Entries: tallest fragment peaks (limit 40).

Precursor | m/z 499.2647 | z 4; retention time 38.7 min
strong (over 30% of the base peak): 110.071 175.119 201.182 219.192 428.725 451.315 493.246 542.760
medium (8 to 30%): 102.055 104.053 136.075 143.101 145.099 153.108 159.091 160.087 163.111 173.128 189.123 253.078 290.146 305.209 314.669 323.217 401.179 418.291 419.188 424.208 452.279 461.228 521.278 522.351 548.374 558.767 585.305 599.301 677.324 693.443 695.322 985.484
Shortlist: {"[+304.2054]-HADLDEMLNEAK[+304.2054]": "99%"}
Modifications: an iTRAQ 8-plex tag on the N-terminus and an iTRAQ 8-plex tag on K12
Intensity explained: 40%
Cleavages seen: 6 of 11
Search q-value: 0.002
From protein: Paramyosin (C7M84_008709, A0A3R7M4R5)
Location: 327-338
Species: Penaeus vannamei
Measured neutral mass: 1993.030 Da
Residues the ladder does not order: H1-D3, L4-D5, L8-E10
Peak annotations:
102.055,imm E
104.053,imm M
110.071,imm H
305.209,cleaved tag
314.669,b3 2+
428.725,b5 2+
451.315,y1
493.246,b6 2+
522.351,y2
558.767,b7 2+
985.484,b6

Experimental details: The sample is from Penaeus vannamei. Sample conditions: material: hepatopancreas; treatment: white spot syndrome virus infection; time: 12 h post infection. Protease for the digest: trypsin. Source instrument: Q Exactive HF.